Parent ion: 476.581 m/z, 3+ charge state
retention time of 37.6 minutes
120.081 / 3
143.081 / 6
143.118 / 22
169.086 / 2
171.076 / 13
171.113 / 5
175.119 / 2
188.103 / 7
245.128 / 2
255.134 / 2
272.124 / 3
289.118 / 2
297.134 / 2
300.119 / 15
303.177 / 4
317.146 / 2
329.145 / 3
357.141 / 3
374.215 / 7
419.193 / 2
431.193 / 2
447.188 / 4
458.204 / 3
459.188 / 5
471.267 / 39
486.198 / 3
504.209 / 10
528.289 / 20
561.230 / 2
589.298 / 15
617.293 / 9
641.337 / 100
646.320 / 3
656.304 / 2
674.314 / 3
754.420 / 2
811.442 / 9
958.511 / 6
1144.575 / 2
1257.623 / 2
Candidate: GIP(+15.99)GEFGLP(+15.99)GPAGAR (strong)
Modifications: oxidation on P3 and oxidation on P9; Formula: C63H98N18O20; Calculated monoisotopic mass: 1426.7205 Da; Bonds covered: 11 of 14; Source protein: Collagen type I alpha 2 chain (COL1A2, A0A8C6E6G6); Precursor neutral mass: 1426.721 Da; Stretches of unproven order: G1-I2, G4-E5, G13-A14
Explained peaks:
- y7, 641.337
- y5, 471.267
- a2, 143.118
- y6, 528.289
- internal P(+15.99)GE, 300.119
- a6, 589.298
- internal P(+15.99)G, 171.076
- internal P(+15.99)GEFG, 504.209
- b6, 617.293
- y9, 811.442
- y4, 374.215
- y10, 958.511
- internal P(+15.99)G-CO, 143.081
- b2, 171.113
- internal P(+15.99)GEF, 447.188
- y3, 303.177
- a7, 646.320
- b7, 674.314
- imm(F), 120.081
- y8, 754.420
- y12, 1144.575
- b7-H2O, 656.304
- y13, 1257.623
- y1, 175.119

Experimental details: Recorded for this sample: material: bone; setting: modern reference specimen. enzyme=trypsin. The data come from Orbitrap Exploris 480.